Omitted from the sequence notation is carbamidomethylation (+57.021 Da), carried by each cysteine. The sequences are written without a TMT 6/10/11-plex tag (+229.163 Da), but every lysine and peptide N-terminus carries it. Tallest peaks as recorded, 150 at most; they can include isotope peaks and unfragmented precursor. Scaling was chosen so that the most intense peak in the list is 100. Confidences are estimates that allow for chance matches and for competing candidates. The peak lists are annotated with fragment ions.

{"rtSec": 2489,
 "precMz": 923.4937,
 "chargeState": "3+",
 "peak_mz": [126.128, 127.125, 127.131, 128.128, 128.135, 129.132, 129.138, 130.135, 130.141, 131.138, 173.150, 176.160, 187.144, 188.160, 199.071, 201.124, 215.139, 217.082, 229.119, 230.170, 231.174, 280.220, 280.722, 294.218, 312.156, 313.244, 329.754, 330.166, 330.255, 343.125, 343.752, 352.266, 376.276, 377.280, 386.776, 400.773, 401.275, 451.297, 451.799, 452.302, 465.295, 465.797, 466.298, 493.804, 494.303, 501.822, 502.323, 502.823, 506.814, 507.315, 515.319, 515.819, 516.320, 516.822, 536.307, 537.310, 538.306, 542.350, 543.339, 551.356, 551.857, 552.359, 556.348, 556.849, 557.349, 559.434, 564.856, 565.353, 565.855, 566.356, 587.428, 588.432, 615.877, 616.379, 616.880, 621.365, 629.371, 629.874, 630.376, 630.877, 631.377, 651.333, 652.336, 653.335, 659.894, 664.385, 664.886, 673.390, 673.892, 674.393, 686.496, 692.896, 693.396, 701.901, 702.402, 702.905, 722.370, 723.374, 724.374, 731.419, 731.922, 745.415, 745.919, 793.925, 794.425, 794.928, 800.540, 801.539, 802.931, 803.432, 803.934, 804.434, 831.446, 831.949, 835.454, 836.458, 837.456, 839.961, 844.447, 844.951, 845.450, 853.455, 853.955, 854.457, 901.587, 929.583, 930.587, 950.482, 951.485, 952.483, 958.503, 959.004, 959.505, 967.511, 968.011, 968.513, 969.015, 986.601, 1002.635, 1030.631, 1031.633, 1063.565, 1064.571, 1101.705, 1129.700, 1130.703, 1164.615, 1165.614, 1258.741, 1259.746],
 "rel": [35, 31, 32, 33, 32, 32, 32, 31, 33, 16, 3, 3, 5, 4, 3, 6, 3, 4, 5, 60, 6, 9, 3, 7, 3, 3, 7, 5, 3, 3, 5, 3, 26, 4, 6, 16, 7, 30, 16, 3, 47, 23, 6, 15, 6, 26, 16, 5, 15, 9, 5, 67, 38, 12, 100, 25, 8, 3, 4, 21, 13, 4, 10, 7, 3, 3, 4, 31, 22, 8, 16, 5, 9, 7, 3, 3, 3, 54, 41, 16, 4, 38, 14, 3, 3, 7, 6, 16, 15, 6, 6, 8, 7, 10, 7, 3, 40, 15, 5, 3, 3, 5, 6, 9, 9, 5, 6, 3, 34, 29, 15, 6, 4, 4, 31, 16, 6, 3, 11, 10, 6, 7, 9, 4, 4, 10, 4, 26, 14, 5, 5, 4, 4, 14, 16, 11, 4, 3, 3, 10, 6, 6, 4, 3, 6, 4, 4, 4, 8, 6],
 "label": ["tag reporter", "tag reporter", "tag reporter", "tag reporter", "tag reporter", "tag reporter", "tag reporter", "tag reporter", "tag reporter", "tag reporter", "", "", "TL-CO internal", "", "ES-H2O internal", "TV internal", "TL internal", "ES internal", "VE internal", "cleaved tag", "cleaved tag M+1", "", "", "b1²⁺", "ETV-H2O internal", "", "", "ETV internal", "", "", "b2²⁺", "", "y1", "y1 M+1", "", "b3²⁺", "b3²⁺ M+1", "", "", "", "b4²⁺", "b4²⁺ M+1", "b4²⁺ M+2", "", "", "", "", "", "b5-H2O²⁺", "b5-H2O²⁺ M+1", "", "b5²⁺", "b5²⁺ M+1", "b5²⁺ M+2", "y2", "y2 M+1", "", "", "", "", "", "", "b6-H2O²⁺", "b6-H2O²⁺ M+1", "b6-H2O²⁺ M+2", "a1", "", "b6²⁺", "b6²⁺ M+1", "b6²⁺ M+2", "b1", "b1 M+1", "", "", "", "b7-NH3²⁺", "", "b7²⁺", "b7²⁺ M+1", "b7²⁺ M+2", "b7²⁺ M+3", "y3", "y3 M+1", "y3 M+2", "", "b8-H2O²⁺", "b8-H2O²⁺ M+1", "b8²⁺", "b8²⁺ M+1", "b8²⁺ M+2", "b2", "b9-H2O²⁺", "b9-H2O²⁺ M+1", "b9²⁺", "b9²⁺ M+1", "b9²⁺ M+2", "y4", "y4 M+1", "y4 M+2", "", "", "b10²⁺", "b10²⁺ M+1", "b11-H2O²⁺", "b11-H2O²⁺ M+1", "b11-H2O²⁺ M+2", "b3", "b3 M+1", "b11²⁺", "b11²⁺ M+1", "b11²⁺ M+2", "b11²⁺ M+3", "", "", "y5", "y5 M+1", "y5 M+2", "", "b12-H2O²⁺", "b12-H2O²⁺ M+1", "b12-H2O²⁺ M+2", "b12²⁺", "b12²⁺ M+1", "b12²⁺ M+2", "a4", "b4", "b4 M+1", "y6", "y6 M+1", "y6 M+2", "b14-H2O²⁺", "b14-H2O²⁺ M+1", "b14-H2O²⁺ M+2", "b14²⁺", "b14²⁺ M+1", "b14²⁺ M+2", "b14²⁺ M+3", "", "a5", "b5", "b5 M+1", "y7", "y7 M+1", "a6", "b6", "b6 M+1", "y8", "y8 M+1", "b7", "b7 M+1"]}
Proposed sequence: KVNETVESGSDTLDLADCK (prob. 99%)
Modified residues: only the fixed ones | Molecular formula: C108[13C]12H201N26[15N]3O42S | Monoisotopic mass: 2767.4518 Da | Precursor error: +2.7 ppm | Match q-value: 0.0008 | Protein match: Leucine-rich repeat-containing protein 20 (Lrrc20, Q8CI70) | Measured neutral mass: 2767.459 Da | Residues the ladder does not order: none

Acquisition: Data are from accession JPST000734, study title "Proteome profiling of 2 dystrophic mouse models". Sampled organism(s): Mus musculus. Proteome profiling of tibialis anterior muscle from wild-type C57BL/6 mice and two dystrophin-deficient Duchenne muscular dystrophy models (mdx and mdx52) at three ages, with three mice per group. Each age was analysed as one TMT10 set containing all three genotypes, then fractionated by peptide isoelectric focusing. Recorded for this sample: strain: C57BL/6 background; material: tibialis anterior muscle; health: mixed: healthy and Duchenne muscular dystrophy models; multiplexed genotypes: wild type, mdx, mdx52 (3 mice each); fraction: IEF fraction 28. The peptides result from digestion with trypsin. Mass spectrometer: Q Exactive. Fragmentation method: HCD.